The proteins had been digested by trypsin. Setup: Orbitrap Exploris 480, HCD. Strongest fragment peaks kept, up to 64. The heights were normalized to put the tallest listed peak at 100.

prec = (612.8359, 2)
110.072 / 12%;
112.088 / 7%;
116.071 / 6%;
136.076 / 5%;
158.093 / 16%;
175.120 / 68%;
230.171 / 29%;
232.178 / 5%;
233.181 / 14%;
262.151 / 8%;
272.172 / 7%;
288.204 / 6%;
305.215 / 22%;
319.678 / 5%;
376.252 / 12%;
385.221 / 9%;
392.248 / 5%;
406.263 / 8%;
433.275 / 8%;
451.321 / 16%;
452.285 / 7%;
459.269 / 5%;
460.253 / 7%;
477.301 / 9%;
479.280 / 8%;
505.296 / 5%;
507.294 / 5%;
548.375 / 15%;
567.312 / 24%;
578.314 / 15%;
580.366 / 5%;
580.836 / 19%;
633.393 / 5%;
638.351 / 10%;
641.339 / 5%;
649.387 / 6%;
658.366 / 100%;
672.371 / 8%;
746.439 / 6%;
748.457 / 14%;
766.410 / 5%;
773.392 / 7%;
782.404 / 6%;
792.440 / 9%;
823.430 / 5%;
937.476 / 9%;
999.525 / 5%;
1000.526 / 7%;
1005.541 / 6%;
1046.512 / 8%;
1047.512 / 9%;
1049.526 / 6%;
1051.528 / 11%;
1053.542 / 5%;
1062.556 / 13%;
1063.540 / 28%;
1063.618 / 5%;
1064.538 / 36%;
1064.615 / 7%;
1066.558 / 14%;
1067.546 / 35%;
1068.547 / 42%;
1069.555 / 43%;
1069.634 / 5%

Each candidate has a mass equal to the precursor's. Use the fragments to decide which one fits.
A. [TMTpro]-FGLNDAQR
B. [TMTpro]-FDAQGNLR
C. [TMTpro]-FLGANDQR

[TMTpro]-FDAQGNLR, listed as B.

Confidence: 0.90
Peak labels: 112.09 [Imm-R-NH3]; 158.09 [y1-NH3]; 175.12 [y1]; 288.20 [y2]; 305.22 [tag ion]; 385.22 [y3-NH3]; 452.29 [b1]; 459.27 [y4]; 567.31 [b2]; 638.35 [b3]; 641.34 [y6-NH3]; 658.37 [y6]; 766.41 [b4]; 773.39 [y7]; 823.43 [b5]; 937.48 [b6]